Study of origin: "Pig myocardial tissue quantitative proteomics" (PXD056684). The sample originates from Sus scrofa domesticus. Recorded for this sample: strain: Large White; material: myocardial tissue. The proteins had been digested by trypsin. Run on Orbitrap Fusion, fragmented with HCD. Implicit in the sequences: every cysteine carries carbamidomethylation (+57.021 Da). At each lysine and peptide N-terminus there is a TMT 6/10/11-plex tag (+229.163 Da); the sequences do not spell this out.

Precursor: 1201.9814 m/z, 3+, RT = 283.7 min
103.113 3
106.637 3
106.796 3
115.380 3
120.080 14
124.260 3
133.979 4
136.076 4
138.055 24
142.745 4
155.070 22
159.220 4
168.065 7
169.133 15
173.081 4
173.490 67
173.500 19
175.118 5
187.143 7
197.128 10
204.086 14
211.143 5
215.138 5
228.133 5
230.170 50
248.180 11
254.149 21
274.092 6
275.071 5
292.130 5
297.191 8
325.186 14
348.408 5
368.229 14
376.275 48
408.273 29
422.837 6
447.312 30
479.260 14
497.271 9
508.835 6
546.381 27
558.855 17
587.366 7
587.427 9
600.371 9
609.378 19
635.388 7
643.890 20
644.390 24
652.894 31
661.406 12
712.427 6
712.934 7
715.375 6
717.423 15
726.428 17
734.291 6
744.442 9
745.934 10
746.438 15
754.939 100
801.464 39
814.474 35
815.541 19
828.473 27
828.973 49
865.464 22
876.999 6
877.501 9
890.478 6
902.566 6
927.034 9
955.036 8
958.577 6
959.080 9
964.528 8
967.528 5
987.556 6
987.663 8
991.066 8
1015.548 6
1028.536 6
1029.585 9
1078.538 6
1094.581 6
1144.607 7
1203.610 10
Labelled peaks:
m/z 754.939: b10 2+
m/z 230.170: tag ion
m/z 828.973: b11 2+ isotope
m/z 376.275: y1
m/z 801.464: y6-CH4SO
m/z 652.894: b8 2+
m/z 447.312: y2
m/z 408.273: b3 2+
m/z 546.381: y3
m/z 828.473: b11 2+
m/z 644.390: b8-H2O 2+ isotope
m/z 865.464: y6
m/z 254.149: int(PVG)
m/z 643.890: b8-H2O 2+
m/z 609.378: b7 2+
m/z 815.541: b3
m/z 558.855: b6 2+
m/z 726.428: b9 2+
m/z 169.133: int(PV-CO)
m/z 717.423: b9-H2O 2+
m/z 746.438: b10-H2O 2+ isotope
m/z 325.186: int(PVGA)
m/z 120.080: Imm-F
m/z 661.406: y4
m/z 745.934: b10-H2O 2+
m/z 197.128: int(PV)
m/z 587.427: b1
m/z 744.442: y5-CH4SO
m/z 497.271: int(PVGAAT)
m/z 600.371: b7-H2O 2+
m/z 877.501: b12 2+ isotope
m/z 964.528: y7
m/z 955.036: b14 2+
m/z 1144.607: y9-CH4SO
m/z 187.143: int(LT-CO)
m/z 876.999: b12 2+
m/z 902.566: b4
m/z 292.130: int(SFG)
m/z 228.133: int(VGA)
m/z 215.138: int(LT)
Suggested sequence: KLDSLTTSFGFPVGAATLMDEVGM(+15.99)DVAK [firm, 99%]
Modified residues: oxidation on M24 | Explained intensity: 64% | Backbone bonds with an ion: 17 of 27 | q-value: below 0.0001 | Order not shown by the fragments: L2-D3, L5-T6, V13-G14, A15-E21, G23-M24